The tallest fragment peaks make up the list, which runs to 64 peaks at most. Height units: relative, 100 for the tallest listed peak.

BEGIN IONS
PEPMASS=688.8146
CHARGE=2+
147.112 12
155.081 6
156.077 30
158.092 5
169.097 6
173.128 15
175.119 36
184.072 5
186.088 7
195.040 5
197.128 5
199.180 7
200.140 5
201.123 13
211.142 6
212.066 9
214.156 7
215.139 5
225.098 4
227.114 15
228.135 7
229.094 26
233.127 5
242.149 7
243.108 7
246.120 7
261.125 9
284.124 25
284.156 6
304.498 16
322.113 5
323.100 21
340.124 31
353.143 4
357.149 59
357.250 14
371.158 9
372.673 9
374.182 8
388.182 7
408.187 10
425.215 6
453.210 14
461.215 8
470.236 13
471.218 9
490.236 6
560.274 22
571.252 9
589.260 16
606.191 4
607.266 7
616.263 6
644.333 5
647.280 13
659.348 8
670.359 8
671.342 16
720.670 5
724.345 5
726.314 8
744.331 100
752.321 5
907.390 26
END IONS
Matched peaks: 156.077 (y_1+) | 227.114 (y_2+) | 374.182 (y_3+) | 461.215 (y_4+) | 647.280 (y_6+) | 744.331 (y_7+) | 372.673 (y_7++) | 907.390 (y_8+) | 229.094 (b_2+) | 357.149 (b_3+) | 470.236 (b_4+) | 726.314 (y_7-H2O+) | 212.066 (b_2-NH3+) | 340.124 (b_3-NH3+) | 453.210 (b_4-NH3+) | 155.081 (int PG) | 214.156 (int QL-CO) | 233.127 (int YP-CO) | 242.149 (int QL) | 243.108 (int NQ) | 261.125 (int YP) | 284.124 (int PGE) | 371.158 (int PGES) | 589.260 (int PGESFA)
Match: NNQLYPGESFAH, 0.99
Modifications: none; Elemental formula: C61H85N17O20; Theoretical neutral mass: 1375.6157 Da; Precursor mass error: -0.7 ppm; Explained intensity: 56%; Cleavages seen: 9 of 11; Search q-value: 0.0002; Species: Homo sapiens; Measured neutral mass: 1375.615 Da; Termini: one end was not made by the enzyme; Stretches of unproven order: G7-E8

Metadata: The analysed material came from Homo sapiens. Conditions of this sample: material: cells; extract: streptavidin pull-down of biotinylated proteins. Protease: trypsin. MS instrument: Q Exactive HF. Fragment m/z values are singly charged equivalents where a charge could be assigned, and as recorded otherwise.